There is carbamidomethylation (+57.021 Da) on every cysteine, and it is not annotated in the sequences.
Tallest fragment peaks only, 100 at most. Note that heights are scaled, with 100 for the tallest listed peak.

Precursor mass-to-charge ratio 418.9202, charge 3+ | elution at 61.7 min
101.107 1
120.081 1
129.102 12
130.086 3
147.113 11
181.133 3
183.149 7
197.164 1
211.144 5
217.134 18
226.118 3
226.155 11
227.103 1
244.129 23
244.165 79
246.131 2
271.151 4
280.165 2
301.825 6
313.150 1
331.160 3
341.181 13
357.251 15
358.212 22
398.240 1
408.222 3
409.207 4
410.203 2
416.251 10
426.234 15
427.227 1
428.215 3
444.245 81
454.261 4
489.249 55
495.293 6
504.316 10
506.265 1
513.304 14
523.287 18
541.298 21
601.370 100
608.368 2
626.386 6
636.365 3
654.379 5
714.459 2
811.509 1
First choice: KDSIPLPFLPK [99%]
Modifications: none
Formula: C61H99N13O15
Error: +0.3 ppm
Bonds covered: 9 of 10
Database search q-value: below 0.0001
Protein's organism: Sordaria macrospora
Order not shown by the fragments: K1-D2
Peak labels: 101.107: a1, 120.081: Imm-F, 129.102: y1-H2O, 130.086: y1-NH3, 147.113: y1, 183.149: int. IP-CO, 211.144: int. IP, 226.118: b2-H2O, 226.155: y2-H2O, 227.103: b2-NH3, 244.129: b2, 244.165: y2, 271.151: b5^2, 313.150: b3-H2O, 331.160: b3, 357.251: y3, 358.212: int. LPF, 416.251: a4, 426.234: b4-H2O, 444.245: b4, 504.316: y4, 513.304: a5, 523.287: b5-H2O, 541.298: b5, 601.370: y5, 626.386: a6, 636.365: b6-H2O, 654.379: b6, 714.459: y6, 811.509: y7

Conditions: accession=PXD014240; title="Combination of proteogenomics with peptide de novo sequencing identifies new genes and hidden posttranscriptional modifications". Taxonomy: Sordaria macrospora. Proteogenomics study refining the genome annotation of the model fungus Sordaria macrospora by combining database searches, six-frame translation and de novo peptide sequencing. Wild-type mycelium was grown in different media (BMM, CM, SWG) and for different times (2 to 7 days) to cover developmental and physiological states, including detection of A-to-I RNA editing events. Conditions of this sample: strain: R19027 (wild type); genotype: wild type; genome: PRJNA391581; material: mycelium; time: 7 days; medium: BMM liquid medium; method: trypsin digestion, pH 8. The protease here was trypsin.